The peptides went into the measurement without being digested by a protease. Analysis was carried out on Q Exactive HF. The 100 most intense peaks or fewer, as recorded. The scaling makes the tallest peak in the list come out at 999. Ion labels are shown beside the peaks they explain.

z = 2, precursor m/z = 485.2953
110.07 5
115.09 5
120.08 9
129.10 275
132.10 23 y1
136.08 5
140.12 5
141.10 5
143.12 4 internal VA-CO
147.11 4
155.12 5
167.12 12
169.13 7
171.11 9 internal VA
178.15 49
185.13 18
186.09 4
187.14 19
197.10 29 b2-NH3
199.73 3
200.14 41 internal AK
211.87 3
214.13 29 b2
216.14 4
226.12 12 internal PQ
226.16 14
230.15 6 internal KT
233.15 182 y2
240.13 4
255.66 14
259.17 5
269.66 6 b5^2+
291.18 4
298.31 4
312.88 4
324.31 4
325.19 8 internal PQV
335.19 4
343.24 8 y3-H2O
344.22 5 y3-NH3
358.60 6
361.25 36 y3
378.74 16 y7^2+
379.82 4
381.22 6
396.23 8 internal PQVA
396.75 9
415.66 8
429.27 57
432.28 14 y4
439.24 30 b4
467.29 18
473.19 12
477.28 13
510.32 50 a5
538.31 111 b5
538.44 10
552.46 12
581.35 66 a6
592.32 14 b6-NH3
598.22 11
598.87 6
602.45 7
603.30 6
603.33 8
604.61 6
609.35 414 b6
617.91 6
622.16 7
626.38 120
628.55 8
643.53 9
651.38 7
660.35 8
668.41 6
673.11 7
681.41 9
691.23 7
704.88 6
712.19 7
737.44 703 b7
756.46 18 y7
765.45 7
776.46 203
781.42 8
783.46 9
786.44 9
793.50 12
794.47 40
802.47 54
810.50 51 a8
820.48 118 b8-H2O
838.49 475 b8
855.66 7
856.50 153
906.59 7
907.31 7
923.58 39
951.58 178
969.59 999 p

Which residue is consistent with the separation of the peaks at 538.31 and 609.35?
It works out to 71.04, which fits alanine (A) (residue mass 71.04).

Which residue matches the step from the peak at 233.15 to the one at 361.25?
Peak-to-peak difference 128.10; matches lysine (K), residue mass 128.09.

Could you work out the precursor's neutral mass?
968.576 Da, calculated as (m/z − 1.00728) × 2.

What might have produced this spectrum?
GRPQVAKTL
How sure: secure

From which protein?
E3 ubiquitin-protein ligase HECTD1 (HECTD1, Q9ULT8), residues 438 to 446.